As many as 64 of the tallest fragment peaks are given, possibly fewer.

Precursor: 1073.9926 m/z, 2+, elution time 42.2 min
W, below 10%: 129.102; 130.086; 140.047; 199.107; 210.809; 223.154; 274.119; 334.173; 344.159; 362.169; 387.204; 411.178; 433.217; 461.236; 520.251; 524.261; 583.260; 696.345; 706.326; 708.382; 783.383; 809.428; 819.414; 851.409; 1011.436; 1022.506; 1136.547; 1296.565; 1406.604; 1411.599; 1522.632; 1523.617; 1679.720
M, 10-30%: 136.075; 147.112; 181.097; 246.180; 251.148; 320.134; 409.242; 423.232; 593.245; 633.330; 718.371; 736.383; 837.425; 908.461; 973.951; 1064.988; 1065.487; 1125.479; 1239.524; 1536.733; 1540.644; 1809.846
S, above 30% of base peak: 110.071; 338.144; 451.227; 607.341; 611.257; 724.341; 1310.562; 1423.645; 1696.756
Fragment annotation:
- y1, 147.112
- y2, 246.180
- y3, 409.242
- y5, 607.341
- y6, 736.383
- y7, 851.409
- y8, 1011.436
- y9, 1125.479
- y10, 1239.524
- y11, 1310.562
- y12, 1423.645
- y13, 1536.733
- y14, 1696.756
- y15, 1809.846
- y16(2+), 973.951
- b3, 338.144
- b4, 451.227
- b5, 611.257
- b6, 724.341
- b7, 837.425
- b8, 908.461
- b9, 1022.506
- b10, 1136.547
- b11, 1296.565
- b12, 1411.599
- b13, 1540.644
- y1-18, 129.102
- y1-17, 130.086
- y6-18, 718.371
- y14-17, 1679.720
- b3-18, 320.134
- b4-18, 433.217
- b5-18, 593.245
- b6-18, 706.326
- b7-18, 819.414
- b13-18, 1522.632
- b13-17, 1523.617
- a4, 423.232
- a5, 583.260
- a6, 696.345
- a7, 809.428
- prec-18(2+), 1064.988
- prec-17(2+), 1065.487
- int. PT-18, 181.097
- int. PT, 199.107
- int. HL-28, 223.154
- int. HL, 251.148
- int. LC[Carbamidomethyl], 274.119
- int. PTY-18, 344.159
- int. PTY, 362.169
- int. LC[Carbamidomethyl]I, 387.204
- int. HLC[Carbamidomethyl], 411.178
- int. PTYV, 461.236
- int. HLC[Carbamidomethyl]I, 524.261
- imm(H), 110.071
- imm(Y), 136.075
Top hit: EAHLC[Carbamidomethyl]ILANNC[Carbamidomethyl]DEPTYVK (0.90)
Molecular formula: C91H143N25O31S2
Calculated mass: 2145.9823 Da
Intensity explained: 95%
Bond coverage: 15 of 17
Protein: 40S ribosomal protein S12 (LOC116295914, A0A6P8HWH4)
Position in protein: 53-70
Measured neutral mass: 2145.971 Da
Order taken from the database: E1-A2, P14-T15

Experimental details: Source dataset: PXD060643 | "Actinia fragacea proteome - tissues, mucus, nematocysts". The specimen is from Actinia fragacea. Sample details: extract: SDT buffer protein extract, trypsin digest. Cleavage enzyme: trypsin. Spectra from Q Exactive HF.